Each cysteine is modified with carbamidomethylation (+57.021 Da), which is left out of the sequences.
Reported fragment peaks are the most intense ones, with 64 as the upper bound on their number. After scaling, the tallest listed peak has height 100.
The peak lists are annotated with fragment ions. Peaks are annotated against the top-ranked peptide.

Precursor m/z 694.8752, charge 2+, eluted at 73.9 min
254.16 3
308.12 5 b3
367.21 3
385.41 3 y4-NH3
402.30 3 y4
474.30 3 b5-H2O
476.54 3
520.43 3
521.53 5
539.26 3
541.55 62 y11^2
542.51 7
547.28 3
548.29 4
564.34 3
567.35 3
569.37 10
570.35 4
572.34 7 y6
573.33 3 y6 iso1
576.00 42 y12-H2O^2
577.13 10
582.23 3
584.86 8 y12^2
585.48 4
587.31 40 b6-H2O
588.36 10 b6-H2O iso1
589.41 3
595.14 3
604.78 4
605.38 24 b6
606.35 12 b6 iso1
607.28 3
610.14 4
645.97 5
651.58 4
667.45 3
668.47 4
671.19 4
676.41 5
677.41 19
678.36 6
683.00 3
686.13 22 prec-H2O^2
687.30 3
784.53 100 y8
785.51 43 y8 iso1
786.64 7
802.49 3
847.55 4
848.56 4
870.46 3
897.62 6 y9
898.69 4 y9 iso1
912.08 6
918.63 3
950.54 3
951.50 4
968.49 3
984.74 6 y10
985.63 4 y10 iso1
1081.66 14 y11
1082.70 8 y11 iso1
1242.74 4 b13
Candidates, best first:
* YGSPSIPDGIAALK (confident)
Modifications: none
Formula: C63H101N15O20
Intensity explained: 70%
Bonds covered: 8 of 13
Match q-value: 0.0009
Source protein: Ferrochelatase (hemH, Q1DC34)
Position in protein: 105-118
Observed mass: 1387.736 Da
Residues the ladder does not order: Y1-G2, P7-D8, G9-I10, A11-L13

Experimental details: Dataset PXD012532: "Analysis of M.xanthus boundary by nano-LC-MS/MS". The analysed material came from Myxococcus xanthus DK 1622. Conditions of this sample: strain: DK1622; material: colony cells from interaction zone; medium: CTT agar (1.5%); pairing: wild type with wild type (non-boundary); genotype: wild type. Digestion: trypsin. These are CID spectra acquired on LTQ Orbitrap Velos. Fragment masses are of low resolution, good to about 0.5 m/z.